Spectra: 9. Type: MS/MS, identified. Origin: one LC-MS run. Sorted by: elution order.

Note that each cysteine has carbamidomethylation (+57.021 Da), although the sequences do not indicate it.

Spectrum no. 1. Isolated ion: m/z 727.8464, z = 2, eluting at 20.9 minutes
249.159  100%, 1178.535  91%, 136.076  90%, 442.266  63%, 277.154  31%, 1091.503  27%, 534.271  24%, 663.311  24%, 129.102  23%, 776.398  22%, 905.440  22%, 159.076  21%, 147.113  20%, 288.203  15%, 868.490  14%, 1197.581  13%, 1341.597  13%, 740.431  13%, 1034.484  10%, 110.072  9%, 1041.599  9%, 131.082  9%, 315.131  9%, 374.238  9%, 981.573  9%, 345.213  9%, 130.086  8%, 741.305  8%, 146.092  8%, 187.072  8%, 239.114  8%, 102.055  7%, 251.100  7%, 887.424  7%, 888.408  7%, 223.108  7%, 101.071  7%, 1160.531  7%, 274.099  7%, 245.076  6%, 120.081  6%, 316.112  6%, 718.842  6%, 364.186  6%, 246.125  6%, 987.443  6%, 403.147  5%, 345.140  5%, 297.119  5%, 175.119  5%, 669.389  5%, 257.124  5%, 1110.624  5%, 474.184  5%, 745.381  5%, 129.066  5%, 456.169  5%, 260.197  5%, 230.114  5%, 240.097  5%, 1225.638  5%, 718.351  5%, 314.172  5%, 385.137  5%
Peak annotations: y1 +K 147.11, y2 +L 260.20, y3 +N 374.24, y4 +C 534.27, y5 +E 663.31, y6 +L 776.40, y7 +E 905.44, y8 +E 1034.48, y9 +G 1091.50, y10 +S 1178.54, y11 +Y 1341.60, b2 +IY 277.15, b3 +S 364.19, y1-18 129.10, y1-17 130.09, y7-18 887.42, y7-17 888.41, y10-18 1160.53, a2 249.16, p-18^2+ 718.84, internal GE 187.07, internal YS-28 223.11, internal YS 251.10, internal GEE 316.11, internal SGEE 403.15, imm E 102.06, imm Y 136.08
Leading candidate: IYSGEELECNLK
Match probability: 0.99
Modifications: only the fixed ones | Elemental formula: C62H99N15O23S | Neutral mass: 1453.678 Da
Another precursor seems to contribute: SAADELQANLPPTK (2+, m/z 727.88): b2 159.08, b3 230.11, b4 345.14, y3 345.21, y4 442.27, b5 474.18, y6 669.39, y7 740.43, y8 868.49, y9 981.57, y11 1225.64

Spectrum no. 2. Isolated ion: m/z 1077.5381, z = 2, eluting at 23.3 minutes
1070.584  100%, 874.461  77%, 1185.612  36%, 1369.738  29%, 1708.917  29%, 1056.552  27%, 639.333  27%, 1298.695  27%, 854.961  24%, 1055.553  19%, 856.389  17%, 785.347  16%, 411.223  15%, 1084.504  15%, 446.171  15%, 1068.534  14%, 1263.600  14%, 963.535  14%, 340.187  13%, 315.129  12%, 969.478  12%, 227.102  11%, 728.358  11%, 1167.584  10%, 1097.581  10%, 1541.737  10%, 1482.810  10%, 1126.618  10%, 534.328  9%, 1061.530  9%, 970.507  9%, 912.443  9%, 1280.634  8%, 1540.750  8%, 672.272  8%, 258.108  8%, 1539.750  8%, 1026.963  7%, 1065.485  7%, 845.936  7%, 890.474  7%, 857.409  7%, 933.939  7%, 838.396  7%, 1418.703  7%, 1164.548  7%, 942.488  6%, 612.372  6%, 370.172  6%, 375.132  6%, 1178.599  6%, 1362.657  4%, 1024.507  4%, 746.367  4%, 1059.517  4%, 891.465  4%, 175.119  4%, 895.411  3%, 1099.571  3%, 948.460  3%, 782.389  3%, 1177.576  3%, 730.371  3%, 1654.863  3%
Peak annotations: y5 534.33, y8 +PQD 874.46, y10 +PV 1070.58, y11 +D 1185.61, y12 +L 1298.70, y13 +A 1369.74, y14 +L 1482.81, y16 +PE 1708.92, y16^2+ 854.96, y17^2+ +A 890.47, b4 375.13, b5 +A 446.17, b7 +PE 672.27, b8 +L 785.35, b9 +A 856.39, b10 +L 969.48, b11 +D 1084.50, b13 +PV 1280.63, y11-18 1167.58, p-18^2+ 1068.53, internal PE 227.10, internal GEA 258.11, internal QDA 315.13, internal PEL 340.19, internal APEL 411.22, internal PELALD 639.33
Leading candidate: MGGEAPELALDPVPQDASTKK
Match probability: 0.90
Modifications: none | Elemental formula: C92H152N24O33S | Neutral mass: 2153.062 Da

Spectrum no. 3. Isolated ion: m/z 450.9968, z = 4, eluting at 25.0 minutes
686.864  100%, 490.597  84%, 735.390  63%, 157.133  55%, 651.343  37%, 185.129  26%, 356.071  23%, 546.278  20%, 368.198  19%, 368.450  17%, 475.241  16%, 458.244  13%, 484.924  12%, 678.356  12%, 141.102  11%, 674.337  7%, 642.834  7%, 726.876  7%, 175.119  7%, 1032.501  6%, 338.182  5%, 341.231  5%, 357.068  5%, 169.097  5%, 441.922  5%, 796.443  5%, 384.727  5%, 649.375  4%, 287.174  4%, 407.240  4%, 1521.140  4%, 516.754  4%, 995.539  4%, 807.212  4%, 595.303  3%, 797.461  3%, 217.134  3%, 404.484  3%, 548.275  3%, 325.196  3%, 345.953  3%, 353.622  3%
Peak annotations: y1 +R 175.12, y2 +Y 338.18, y3 +H 475.24, y4 +A 546.28, y5 +Q 674.34, y9 1032.50, y9^2+ 516.75, y11^2+ +LR 651.34, y12^2+ +A 686.86, y12^3+ 458.24, y13^2+ +P 735.39, y13^3+ 490.60, y13^4+ 368.20, b2 +AL 185.13, y11-17^2+ 642.83, y12-17^2+ 678.36, y13-17^2+ 726.88, a2 157.13, internal PA-28 141.10, internal PA 169.10, internal ALR 341.23, y13^4+ 13C 368.45
Leading candidate: ALFPALRPGGFQAHYR
Match probability: 0.99
Modifications: none | Elemental formula: C85H125N25O19 | Neutral mass: 1799.958 Da

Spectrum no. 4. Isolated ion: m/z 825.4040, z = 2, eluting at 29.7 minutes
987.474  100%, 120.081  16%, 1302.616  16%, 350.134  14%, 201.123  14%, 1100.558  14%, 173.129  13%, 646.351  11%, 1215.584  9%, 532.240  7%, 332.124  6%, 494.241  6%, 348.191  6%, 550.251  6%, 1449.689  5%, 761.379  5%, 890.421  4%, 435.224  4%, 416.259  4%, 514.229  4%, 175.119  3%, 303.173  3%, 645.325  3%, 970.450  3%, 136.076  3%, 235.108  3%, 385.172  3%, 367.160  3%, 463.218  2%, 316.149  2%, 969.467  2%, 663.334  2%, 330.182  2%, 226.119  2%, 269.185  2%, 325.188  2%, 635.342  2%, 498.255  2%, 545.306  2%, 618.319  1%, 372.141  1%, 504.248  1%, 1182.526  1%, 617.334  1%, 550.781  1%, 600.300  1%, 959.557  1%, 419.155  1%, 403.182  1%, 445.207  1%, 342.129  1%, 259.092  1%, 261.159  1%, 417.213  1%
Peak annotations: y1 +R 175.12, y3 +LQ 416.26, y4 +E 545.31, y5 +T 646.35, y6 +D 761.38, y7 +E 890.42, y8 +P 987.47, y8^2+ 494.24, y9 +L 1100.56, y9^2+ 550.78, y10 +D 1215.58, y11 +S 1302.62, y12 +F 1449.69, b2 +SL 201.12, b3 +F 348.19, b4 +S 435.22, b5 +D 550.25, b6 +L 663.33, y8-18 969.47, y8-17 970.45, b3-18 330.18, b4-18 417.21, b5-18 532.24, b6-18 645.33, a2 173.13, a6 635.34, internal FS 235.11, internal LF 261.16, internal SDL 316.15, internal FSD-18 332.12, internal PED 342.13, internal FSD 350.13, internal LFSD 463.22, imm F 120.08
Leading candidate: SLFSDLPEDTELQR
Match probability: 0.99
Modifications: none | Elemental formula: C71H112N18O27 | Neutral mass: 1648.793 Da

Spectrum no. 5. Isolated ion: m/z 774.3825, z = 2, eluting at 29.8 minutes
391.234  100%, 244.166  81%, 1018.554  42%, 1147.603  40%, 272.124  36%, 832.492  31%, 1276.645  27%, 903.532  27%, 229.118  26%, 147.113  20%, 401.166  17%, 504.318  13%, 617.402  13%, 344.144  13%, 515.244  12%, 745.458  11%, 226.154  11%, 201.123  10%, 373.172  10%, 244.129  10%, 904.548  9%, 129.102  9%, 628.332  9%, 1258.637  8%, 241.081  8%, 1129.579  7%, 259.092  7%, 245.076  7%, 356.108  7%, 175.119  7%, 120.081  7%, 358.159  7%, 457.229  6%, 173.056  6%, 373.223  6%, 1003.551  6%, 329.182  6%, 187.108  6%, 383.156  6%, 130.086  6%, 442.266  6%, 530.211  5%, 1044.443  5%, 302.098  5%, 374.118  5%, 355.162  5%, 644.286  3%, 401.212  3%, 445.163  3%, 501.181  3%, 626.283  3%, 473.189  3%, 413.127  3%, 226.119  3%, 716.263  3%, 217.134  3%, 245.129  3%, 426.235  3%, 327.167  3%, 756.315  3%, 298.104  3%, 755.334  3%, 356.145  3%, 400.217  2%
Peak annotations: y1 +K 147.11, y2 +P 244.17, y3 +F 391.23, y4 +I 504.32, y5 +L 617.40, y6 +Q 745.46, y7 +S 832.49, y8 +A 903.53, y9 +D 1018.55, y10 +E 1147.60, y11 +E 1276.65, b2 +GD 173.06, b3 +V 272.12, b4 +E 401.17, b5 +E 530.21, b10 1044.44, y1-18 129.10, y1-17 130.09, y2-18 226.15, y3-18 373.22, y10-18 1129.58, y11-18 1258.64, b4-18 383.16, a3 244.13, a4 373.17, internal VE-28 201.12, internal FP-28 217.13, internal VE 229.12, internal EE-18 241.08, internal ED 245.08, internal FP 245.13, internal EE 259.09, internal SQL 329.18, internal DVE 344.14, internal EED-18 356.11, internal VEE 358.16, internal EED 374.12, internal ASQL 400.22, internal SQLI 442.27, internal DVEE 473.19, imm F 120.08
Leading candidate: GDVEEDASQLIFPK
Match probability: 0.99
Modifications: none | Elemental formula: C68H106N16O25 | Neutral mass: 1546.750 Da

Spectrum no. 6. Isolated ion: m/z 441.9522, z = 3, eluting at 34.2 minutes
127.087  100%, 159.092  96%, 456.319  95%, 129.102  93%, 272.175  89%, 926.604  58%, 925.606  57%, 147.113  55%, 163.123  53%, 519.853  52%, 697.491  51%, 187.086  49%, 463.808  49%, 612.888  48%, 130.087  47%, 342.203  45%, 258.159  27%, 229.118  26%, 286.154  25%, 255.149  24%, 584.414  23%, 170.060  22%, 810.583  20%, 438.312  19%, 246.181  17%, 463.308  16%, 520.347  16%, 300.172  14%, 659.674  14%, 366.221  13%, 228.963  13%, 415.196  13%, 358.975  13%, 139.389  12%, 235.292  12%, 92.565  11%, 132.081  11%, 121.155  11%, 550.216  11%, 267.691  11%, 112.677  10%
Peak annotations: y1 +K 147.11, y2 +V 246.18, y4 +PI 456.32, y5 +K 584.41, y6 +L 697.49, y7 +L 810.58, y8 +D 925.61, y8^2+ 463.31, y9^2+ +L 519.85, y10^2+ +W 612.89, b2 +VW 286.15, y1-18 129.10, y1-17 130.09, a2 258.16, internal LD 229.12, internal WL-28 272.18, internal WL 300.17, internal LDL 342.20, internal WLD 415.20, imm W 159.09, y8 13C 926.60
Leading candidate: VWLDLLKPIVK
Match probability: 0.99
Modifications: none | Elemental formula: C66H110N14O14 | Neutral mass: 1322.835 Da

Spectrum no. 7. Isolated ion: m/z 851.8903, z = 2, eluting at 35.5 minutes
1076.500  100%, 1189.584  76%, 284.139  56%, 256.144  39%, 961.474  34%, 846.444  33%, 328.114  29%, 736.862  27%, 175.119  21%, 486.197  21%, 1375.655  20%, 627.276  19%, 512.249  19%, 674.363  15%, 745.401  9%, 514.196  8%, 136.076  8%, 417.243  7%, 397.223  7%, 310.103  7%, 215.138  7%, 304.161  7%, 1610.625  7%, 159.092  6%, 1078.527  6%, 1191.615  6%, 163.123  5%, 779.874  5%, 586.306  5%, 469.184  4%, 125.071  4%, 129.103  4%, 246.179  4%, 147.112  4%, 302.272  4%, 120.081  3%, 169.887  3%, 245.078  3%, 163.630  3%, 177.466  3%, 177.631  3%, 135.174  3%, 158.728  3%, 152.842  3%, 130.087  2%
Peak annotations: y1 +R 175.12, y2 +E 304.16, y3 +I 417.24, y5 +AW 674.36, y6 +A 745.40, y7 +T 846.44, y8 +D 961.47, y9 +D 1076.50, y10 +L 1189.58, y11 +W 1375.66, y12^2+ +P 736.86, b3 +DDP 328.11, b4 +W 514.20, b5 +L 627.28, b3-18 310.10, a4 486.20, internal PW-28 256.14, internal PW 284.14, internal PWL 397.22, internal DPWL 512.25, imm W 159.09
Leading candidate: DDPWLDDTAAWIER
Match probability: 0.99
Modifications: none | Elemental formula: C76H107N19O26 | Neutral mass: 1701.766 Da

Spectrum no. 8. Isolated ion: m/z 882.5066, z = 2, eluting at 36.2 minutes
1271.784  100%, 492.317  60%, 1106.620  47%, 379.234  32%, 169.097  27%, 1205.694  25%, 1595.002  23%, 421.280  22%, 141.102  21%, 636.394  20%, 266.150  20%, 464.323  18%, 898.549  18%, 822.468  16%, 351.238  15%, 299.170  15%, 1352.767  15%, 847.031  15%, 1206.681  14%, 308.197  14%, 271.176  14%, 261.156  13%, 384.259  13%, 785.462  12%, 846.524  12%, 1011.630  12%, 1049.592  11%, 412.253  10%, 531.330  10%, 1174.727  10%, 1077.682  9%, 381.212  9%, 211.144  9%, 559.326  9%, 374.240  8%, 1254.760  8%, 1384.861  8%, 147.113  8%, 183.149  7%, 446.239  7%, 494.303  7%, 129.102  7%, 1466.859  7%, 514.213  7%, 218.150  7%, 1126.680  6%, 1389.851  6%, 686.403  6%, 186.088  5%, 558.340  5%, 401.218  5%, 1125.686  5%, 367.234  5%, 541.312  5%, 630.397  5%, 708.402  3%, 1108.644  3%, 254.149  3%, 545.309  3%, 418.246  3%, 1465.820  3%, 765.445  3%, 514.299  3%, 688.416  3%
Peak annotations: y1 +K 147.11, y2 +A 218.15, y3 +Y 381.21, y4 +L 494.30, y7 +GTI 765.45, y8 +G 822.47, y11 +GGI 1049.59, y12 +G 1106.62, y13 +V 1205.69, y14 +F 1352.77, y15 +L 1465.82, b3 +GAG 186.09, b4 +L 299.17, b5 +L 412.25, b6 +F 559.33, y1-18 129.10, y12-17^2+ 545.31, b6-18 541.31, a4 271.18, a5 384.26, a6 531.33
Leading candidate: GAGLLFVGGGIGGTILYAK
Match probability: 0.99
Modifications: none | Elemental formula: C83H134N20O22 | Neutral mass: 1762.999 Da
Another precursor seems to contribute: APPILPPHLLQVILNK (2+, m/z 882.05): b2 169.10, y2 261.16, b3 266.15, y3 374.24, b4 379.23, b5 492.32, y9 1077.68, y10 1174.73, y11 1271.78, y12 1384.86, y14 1595.00

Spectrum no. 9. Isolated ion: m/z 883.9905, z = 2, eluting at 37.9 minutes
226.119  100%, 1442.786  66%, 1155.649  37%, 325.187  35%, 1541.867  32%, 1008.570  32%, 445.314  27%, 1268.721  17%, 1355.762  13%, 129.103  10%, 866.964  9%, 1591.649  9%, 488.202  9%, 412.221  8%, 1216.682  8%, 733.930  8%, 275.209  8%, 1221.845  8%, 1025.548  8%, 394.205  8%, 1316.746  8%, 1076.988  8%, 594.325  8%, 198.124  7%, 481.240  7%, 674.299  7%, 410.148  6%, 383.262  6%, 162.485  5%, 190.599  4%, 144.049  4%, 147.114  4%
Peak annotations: y1 +K 147.11, y2 +K 275.21, y4 +GL 445.31, y9 1008.57, y10 +F 1155.65, y11 +I 1268.72, y12 +S 1355.76, y13 +S 1442.79, y14 +V 1541.87, b2 +PQ 226.12, b3 +V 325.19, b4 +S 412.22, y1-18 129.10, b4-18 394.21, b5-18 481.24, b6-18 594.33, a2 198.12
Leading candidate: PQVSSIFTSFLDGLKK
Match probability: 0.99
Modifications: none | Elemental formula: C82H131N19O24 | Neutral mass: 1765.966 Da

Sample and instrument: Sample origin: Homo sapiens. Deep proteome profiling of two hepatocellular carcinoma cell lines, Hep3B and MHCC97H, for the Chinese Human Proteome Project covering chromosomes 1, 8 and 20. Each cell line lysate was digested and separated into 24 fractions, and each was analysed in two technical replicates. Recorded for this sample: run type: fraction series; strain: Hep3B; material: cells; health: hepatocellular carcinoma; method: Q Exactive, data-dependent LC-MS/MS; fraction: fraction 23. The data were collected using HCD fragmentation.